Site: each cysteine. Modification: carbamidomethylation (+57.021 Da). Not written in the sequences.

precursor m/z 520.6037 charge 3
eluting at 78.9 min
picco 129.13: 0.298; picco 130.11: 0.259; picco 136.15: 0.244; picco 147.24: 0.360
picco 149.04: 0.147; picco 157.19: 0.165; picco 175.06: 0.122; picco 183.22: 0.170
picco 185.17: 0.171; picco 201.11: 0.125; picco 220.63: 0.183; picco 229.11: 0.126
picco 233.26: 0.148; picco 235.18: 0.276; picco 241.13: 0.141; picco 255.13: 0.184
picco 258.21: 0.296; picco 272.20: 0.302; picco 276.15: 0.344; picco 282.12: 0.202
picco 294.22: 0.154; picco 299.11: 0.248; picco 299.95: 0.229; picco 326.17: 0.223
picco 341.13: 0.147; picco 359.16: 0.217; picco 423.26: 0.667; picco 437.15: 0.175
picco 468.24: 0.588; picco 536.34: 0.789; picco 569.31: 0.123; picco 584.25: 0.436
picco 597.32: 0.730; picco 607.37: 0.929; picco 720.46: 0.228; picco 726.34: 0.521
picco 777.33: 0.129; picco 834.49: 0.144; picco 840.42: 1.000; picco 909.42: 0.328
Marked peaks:
129.13  y1-H2O+
147.24  y1+
185.17  b3++
255.13  b2-NH3+
258.21  y2-H2O+
272.20  b2+
276.15  y2+
299.11  b5++
341.13  a3+
423.26  y3+
468.24  b4+
536.34  y4+
569.31  b10++ or a5+
597.32  b5+
607.37  y5+
720.46  y6+
726.34  b6+
834.49  y7+
840.42  b7+
Best candidate: DRPVEENLALFEK (firm)
Mods: none
Elemental formula: C69H110N18O23
Theoretical neutral mass: 1558.7991 Da
Matched intensity: 66%
Observed mass: 1558.789 Da
Residues the ladder does not order: D1-R2

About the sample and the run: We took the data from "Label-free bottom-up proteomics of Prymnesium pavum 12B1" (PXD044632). The sample analysed here came from Prymnesium parvum. Conditions of this sample: strain: 12B1; material: lyophilized cell pellet; extract: tryptic peptides (urea/SDS lysate). The protein sample was treated with trypsin for digestion. Acquisition details: instrument Orbitrap Fusion, fragmentation HCD. Low-resolution MS/MS; allow 0.5 m/z on fragment masses.